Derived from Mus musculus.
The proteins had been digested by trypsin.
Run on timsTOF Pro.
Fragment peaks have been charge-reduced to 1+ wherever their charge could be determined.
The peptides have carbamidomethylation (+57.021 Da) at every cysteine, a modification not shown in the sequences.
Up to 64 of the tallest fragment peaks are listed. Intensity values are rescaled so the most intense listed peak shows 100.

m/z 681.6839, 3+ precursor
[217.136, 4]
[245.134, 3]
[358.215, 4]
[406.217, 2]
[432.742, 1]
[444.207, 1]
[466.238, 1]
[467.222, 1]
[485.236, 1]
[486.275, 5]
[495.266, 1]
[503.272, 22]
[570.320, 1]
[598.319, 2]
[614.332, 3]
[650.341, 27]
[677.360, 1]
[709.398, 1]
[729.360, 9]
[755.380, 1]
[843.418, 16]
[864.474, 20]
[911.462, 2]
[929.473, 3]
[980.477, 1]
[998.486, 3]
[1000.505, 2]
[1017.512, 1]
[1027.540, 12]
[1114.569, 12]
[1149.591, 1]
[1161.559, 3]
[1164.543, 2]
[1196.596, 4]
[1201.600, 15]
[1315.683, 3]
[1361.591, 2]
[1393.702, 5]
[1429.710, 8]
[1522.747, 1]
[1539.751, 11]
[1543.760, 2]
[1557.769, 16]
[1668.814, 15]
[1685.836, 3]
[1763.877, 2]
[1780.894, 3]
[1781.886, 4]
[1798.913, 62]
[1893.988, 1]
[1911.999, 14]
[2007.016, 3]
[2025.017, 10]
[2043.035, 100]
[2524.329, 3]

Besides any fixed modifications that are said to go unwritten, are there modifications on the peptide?
Yes, report hydroxyisobutyrylation on K11.

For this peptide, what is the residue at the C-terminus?
H, that is, histidine.

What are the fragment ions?
406.22 (y3 +HLH); 503.27 (y4 +P); 650.34 (y5 +F); 864.47 (y6 +K(hib)); 432.74 (y6++); 1027.54 (y7 +Y); 1114.57 (y8 +S); 1201.60 (y9 +S); 1429.71 (y11 +DL); 1557.77 (y12 +Q); 1685.84 (y13 +Q); 843.42 (y13++); 1798.91 (y14 +L); 1912.00 (y15 +L); 245.13 (b2 +ML); 358.22 (b3 +L); 486.28 (b4 +Q); 614.33 (b5 +Q); 729.36 (b6 +D); 929.47 (b8 +LS); 1393.70 (b11 +SYK(hib)); 1539.75 (y12-H2O); 1668.81 (y13-NH3); 1780.89 (y14-H2O); 1781.89 (y14-NH3); 1893.99 (y15-H2O); 911.46 (b8-H2O); 1161.56 (b10-H2O); 217.14 (a2); 2043.04 (precursor); 444.21 (int(QDLS)); 485.24 (int(LQQD))

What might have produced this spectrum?
MLLQQDLSSYK(hib)FPHLH
Conf.: 90%

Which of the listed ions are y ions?
y3, y4, y5, y6, y7, y8, y9, y11, y12, y13, y14 and y15.